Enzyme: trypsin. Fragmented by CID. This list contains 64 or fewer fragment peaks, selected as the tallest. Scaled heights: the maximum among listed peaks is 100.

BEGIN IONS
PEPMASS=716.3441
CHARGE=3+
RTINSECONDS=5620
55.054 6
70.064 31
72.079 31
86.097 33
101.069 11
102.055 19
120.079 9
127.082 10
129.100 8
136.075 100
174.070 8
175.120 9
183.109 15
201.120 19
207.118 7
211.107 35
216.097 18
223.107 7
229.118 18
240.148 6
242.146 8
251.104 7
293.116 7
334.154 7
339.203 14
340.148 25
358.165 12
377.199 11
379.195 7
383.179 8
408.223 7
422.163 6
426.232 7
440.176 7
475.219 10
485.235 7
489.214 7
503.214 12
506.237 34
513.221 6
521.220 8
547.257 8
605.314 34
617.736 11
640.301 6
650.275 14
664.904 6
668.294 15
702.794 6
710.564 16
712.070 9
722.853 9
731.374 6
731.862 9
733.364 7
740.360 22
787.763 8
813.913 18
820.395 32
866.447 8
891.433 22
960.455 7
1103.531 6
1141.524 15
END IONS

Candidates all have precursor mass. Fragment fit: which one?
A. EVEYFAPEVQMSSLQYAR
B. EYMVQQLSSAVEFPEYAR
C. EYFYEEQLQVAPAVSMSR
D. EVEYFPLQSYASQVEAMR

D

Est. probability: 99%
Interpreted peaks:
70.06 → imm(P)
72.08 → imm(V)
86.10 → imm(L/I)
101.07 → imm(Q)
102.06 → a1+
120.08 → imm(F)
136.08 → imm(Y)
175.12 → y1+
201.12 → a2+
211.11 → b2-H2O+
216.10 → internal-QS
223.11 → internal-SY-CO
229.12 → b2+
251.10 → internal-SY
339.20 → internal-PLQ
340.15 → b3-H2O+
358.17 → b3+
377.20 → y3+
426.23 → internal-PLQS
489.21 → y4-NH3+
503.21 → b4-H2O+
506.24 → y4+
521.22 → b4+
605.31 → y5+
640.30 → a5+
650.28 → b5-H2O+
668.29 → b5+
731.37 → y13-H2O++
731.86 → y13-NH3++
733.36 → y6+
740.36 → y13++
813.91 → y14++
820.40 → y7+
891.43 → y8+
1141.52 → y10+